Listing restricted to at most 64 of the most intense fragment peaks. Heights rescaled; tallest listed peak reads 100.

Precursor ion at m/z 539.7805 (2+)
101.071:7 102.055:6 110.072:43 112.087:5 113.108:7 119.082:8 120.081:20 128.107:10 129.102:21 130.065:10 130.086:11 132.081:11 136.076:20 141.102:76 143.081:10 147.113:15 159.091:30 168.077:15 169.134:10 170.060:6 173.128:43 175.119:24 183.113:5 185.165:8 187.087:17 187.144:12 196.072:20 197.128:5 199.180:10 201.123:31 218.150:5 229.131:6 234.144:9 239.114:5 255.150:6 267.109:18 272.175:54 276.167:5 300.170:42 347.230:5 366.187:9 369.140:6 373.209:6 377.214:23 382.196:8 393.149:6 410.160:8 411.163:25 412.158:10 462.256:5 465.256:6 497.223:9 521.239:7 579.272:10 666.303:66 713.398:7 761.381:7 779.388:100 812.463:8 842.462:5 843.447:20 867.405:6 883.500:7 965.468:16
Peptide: IWISSDTTR
Estimated confidence: 99%
Modifications: none | Chemical formula: C47H75N13O16 | Explained intensity: 36% | Species: Drosophila melanogaster | Peptide ends: one end was not made by the enzyme
Assignments:
m/z 175.119: y1 +R
m/z 276.167: y2 +T
m/z 377.214: y3 +T
m/z 579.272: y5 +SD
m/z 666.303: y6 +S
m/z 779.388: y7 +I
m/z 965.468: y8 +W
m/z 300.170: b2 +IW
m/z 761.381: y7-H2O
m/z 272.175: a2
m/z 112.087: imm(R-NH3)
m/z 159.091: imm(W)

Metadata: organism=Drosophila melanogaster. Digestion was done with trypsin. Fragment spectra were generated by HCD and measured on Q Exactive.